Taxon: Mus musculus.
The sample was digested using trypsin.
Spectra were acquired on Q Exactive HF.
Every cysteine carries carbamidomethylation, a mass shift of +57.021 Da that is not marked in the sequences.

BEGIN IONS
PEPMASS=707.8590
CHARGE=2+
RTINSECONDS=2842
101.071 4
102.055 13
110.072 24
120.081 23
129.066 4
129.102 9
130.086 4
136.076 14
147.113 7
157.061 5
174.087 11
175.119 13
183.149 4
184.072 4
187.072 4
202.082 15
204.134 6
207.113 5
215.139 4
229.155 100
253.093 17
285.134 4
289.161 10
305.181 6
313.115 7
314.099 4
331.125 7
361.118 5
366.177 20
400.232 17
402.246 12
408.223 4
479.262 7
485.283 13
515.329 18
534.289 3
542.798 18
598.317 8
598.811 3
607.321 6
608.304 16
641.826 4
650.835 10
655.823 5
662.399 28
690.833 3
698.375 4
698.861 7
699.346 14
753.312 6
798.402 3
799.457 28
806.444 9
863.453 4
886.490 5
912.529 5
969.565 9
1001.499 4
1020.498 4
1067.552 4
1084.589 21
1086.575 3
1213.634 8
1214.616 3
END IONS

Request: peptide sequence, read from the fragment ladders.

The precursor's neutral mass is 1413.703 Da, given m/z 707.8590 and charge 2+.

Series: y; read from: C-terminus; start: water plus a proton (19.018):
y1 175.119: +156.101 = R
y2 289.161: +114.042 = N
y3 402.246: +113.085 = L/I
y4 515.329: +113.083 = L/I
y5 662.399: +147.070 = F
y6 799.457: +137.058 = H
y8 969.565: +170.108 = a gap that could be A + V, or G + L/I
y9 1084.589: +115.024 = maybe D
y10 1213.634: +129.045 = E
Last y ion to whole peptide (MH+): 201.08 = a gap that could be N + S

b series, N-terminal residue first, counted from a proton (1.007):
b2 202.082: +201.075 = a gap that could be N + S
b3 331.125: +129.043 = E
b(n) 753.312: +422.187 = an unresolved gap

Combined: (201.075 Da)E(115.024 Da)(170.108 Da)HFLLNR. These steps give only the mass of each gap. L stands for leucine or isoleucine, which have the same mass.

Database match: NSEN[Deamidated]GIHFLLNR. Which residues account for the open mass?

201.075: NS, 201.075 by calculation
115.024: N[Deamidated], 115.027 by calculation
170.108: GI, 170.106 by calculation
Total: 1413.700 Da calculated, 1413.703 Da from the precursor.

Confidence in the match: 99%
Matched peaks: immonium E (102.055), immonium H (110.072), immonium F (120.081), a2 (174.087), y1 (175.119), b2-H2O (184.072), b2 (202.082), HF internal (285.134), y2 (289.161), b3-H2O (313.115), b3-NH3 (314.099), b3 (331.125), y6++ (400.232), y3 (402.246), y8++ (485.283), y4 (515.329), y9-NH3++ (534.289), y9++ (542.798), y10-H2O++ (598.317), y10-NH3++ (598.811), y10++ (607.321), y11-H2O++ (641.826), y11++ (650.835), y5 (662.399), parent-NH3++ (699.346), b7 (753.312), y6 (799.457), y8 (969.565), y9 (1084.589), y10 (1213.634)